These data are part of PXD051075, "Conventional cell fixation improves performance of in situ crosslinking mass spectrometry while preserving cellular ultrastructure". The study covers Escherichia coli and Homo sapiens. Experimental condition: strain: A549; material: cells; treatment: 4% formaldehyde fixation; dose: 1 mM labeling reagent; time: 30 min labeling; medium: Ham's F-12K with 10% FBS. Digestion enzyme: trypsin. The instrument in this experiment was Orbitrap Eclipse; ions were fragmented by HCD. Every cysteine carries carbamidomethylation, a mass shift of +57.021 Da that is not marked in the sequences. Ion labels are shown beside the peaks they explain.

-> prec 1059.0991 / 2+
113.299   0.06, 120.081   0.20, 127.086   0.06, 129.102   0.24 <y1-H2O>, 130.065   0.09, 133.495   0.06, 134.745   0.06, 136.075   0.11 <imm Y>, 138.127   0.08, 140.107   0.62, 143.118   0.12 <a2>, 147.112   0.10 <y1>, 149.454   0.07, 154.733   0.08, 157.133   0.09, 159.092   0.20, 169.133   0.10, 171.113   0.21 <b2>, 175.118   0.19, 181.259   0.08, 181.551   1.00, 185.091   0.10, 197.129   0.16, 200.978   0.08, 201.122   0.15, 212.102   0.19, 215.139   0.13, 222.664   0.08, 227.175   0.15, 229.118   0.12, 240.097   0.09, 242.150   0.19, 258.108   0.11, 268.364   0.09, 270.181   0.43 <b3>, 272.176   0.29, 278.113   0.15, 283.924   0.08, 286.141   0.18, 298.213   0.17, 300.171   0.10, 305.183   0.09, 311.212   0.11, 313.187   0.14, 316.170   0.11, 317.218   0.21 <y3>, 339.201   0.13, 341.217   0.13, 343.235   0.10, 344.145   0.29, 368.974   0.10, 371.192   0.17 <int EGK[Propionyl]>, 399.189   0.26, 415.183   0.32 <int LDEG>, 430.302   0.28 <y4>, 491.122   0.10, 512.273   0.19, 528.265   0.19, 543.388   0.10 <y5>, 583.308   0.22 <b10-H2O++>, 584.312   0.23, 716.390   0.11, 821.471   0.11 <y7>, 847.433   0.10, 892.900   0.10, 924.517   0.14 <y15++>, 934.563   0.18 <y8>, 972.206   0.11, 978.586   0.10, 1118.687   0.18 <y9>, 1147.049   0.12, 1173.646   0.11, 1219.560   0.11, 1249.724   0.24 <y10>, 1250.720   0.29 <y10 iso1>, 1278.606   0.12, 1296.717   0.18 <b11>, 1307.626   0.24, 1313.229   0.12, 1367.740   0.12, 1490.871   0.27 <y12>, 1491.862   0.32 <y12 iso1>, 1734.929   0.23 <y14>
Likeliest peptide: IGVLDEGK[Propionyl]MK[Propionyl]LDYILGLK (very likely)
Modifications: propionylation on K8 and propionylation on K10 | Molecular formula: C98H165N21O28S | Mass error: -0.8 ppm | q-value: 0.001 | Source protein: Small ribosomal subunit protein uS4 (RPS9, P46781) | Residues: 84-101 | Organism: Homo sapiens